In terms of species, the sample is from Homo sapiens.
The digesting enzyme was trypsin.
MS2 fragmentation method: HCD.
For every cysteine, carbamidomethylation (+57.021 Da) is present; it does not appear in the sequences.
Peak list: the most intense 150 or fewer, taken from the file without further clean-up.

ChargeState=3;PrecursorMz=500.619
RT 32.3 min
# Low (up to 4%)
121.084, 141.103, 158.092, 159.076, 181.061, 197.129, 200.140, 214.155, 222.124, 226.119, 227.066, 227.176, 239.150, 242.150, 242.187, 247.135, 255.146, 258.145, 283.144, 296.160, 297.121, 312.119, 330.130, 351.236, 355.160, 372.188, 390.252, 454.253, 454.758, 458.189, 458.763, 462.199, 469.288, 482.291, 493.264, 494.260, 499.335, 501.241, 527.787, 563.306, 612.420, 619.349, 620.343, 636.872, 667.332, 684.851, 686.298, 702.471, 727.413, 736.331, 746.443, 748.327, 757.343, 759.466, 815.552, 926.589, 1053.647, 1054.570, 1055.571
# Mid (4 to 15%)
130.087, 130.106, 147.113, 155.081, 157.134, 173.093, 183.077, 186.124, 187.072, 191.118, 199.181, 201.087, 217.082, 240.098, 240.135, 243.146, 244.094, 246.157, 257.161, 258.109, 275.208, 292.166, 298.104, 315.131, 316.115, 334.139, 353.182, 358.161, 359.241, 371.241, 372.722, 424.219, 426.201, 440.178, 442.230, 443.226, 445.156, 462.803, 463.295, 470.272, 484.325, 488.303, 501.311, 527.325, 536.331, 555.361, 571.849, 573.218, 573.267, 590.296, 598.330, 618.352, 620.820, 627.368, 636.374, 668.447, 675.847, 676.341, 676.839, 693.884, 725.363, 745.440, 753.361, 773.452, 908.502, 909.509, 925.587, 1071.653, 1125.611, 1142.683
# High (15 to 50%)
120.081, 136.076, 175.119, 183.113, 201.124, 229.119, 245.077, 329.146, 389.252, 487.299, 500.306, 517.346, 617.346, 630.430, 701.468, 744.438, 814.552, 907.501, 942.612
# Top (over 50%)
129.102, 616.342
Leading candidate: LDEAEQIALKGGKK, 0.50; or LDEAEQLALKGGKK, 0.50
Observed mass: 1498.835 Da
Assignments (best match):
* 129.10 = y1-H2O
* 130.09 = y1-NH3
* 130.11 = y1-H2O iso1
* 147.11 = y1
* 201.12 = a2
* 229.12 = b2
* 243.15 = int KGG
* 275.21 = y2
* 298.10 = int DEA-H2O
* 312.12 = int EAE-H2O
* 316.12 = int DEA
* 329.15 = int AEQ
* 330.13 = int EAE
* 351.24 = y7++
* 358.16 = b3
* 371.24 = y4-H2O
* 389.25 = y4
* 390.25 = y4 iso1
* 442.23 = int AEQI
* 445.16 = int DEAE
* 458.19 = int EAEQ
* 463.30 = y9-NH3++
* 517.35 = y5
* 527.33 = y10-H2O++
* 536.33 = y10++
* 571.85 = y11++
* 627.37 = y12-H2O++
* 630.43 = y6
* 636.37 = y12++
* 636.87 = y12++ iso1
* 686.30 = b6
* 693.88 = y13++
* 701.47 = y7
* 702.47 = y7 iso1
* 814.55 = y8
* 815.55 = y8 iso1
* 925.59 = y9-NH3
* 926.59 = y9-NH3 iso1
* 942.61 = y9
* 1053.65 = y10-H2O
* 1071.65 = y10
* 1142.68 = y11